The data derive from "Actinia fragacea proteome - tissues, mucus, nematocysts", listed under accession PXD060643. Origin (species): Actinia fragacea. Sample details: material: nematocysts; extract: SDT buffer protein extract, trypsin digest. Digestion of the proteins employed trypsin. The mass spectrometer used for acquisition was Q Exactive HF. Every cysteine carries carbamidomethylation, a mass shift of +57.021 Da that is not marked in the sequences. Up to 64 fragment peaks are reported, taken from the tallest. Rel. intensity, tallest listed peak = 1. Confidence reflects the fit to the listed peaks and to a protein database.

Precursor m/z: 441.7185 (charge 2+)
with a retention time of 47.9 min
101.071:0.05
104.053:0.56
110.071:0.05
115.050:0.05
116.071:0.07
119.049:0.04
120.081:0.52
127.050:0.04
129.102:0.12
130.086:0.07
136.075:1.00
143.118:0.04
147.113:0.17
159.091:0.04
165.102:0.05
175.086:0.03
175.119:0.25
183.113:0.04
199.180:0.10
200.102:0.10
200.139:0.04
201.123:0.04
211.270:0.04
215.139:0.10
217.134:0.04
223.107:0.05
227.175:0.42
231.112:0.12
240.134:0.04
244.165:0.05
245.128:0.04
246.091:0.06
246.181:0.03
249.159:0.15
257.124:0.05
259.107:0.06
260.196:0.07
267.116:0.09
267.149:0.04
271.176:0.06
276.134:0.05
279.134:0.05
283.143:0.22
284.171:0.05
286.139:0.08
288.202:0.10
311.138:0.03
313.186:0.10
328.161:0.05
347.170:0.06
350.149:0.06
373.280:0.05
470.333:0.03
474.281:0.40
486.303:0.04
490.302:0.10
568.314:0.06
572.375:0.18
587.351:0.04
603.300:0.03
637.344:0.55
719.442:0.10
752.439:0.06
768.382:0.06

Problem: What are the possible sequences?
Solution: GGMYWLR
Reliability: probable, 90%

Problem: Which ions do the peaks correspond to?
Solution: 104.053 M immonium; 115.050 b2; 136.075 Y immonium; 159.091 W immonium; 175.119 y1; 246.091 b3; 271.176 y2-NH3; 288.202 y2; 350.149 internal-YW; 474.281 y3; 637.344 y4; 768.382 y5